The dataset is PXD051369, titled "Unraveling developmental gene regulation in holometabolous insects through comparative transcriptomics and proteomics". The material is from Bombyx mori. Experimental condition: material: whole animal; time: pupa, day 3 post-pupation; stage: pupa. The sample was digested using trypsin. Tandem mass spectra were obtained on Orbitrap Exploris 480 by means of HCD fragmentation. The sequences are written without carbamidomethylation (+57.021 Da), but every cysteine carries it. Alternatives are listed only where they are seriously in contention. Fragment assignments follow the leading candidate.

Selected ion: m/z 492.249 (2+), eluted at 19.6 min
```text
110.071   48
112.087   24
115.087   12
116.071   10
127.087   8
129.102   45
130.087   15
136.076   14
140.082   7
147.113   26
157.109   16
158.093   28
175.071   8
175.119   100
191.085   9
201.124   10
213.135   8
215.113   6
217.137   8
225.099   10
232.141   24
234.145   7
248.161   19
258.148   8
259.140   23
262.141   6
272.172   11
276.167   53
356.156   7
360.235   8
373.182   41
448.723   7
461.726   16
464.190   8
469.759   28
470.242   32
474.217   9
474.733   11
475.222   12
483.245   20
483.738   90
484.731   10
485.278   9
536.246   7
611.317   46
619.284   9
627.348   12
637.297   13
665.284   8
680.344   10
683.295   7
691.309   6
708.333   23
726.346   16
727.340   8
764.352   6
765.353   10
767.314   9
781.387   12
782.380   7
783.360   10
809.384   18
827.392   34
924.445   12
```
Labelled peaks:
ion	m/z
immonium R-17	112.09
immonium Y	136.08
y(1)-18	157.11
y(1)-17	158.09
y(1)	175.12
y(2)-17	259.14
y(2)	276.17
b(3)-17	356.16
b(3)	373.18
parent-18^2	483.25
parent-17^2	483.74
b(4)	536.25
y(5)	611.32
b(5)-18	619.28
b(5)	637.30
b(6)-17	691.31
b(6)	708.33
y(6)	726.35
a(7)	781.39
b(7)	809.38
y(7)	827.39
Sequence: RTDYTATR
Confidence: almost certain
Alternatives: none in contention
Modified residues: none
Elemental formula: C40H66N14O15
Theoretical neutral mass: 982.4832 Da
Share of listed intensity explained: 52%
Cleavages seen: 7 of 7
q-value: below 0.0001
Residues whose order the peaks leave open: none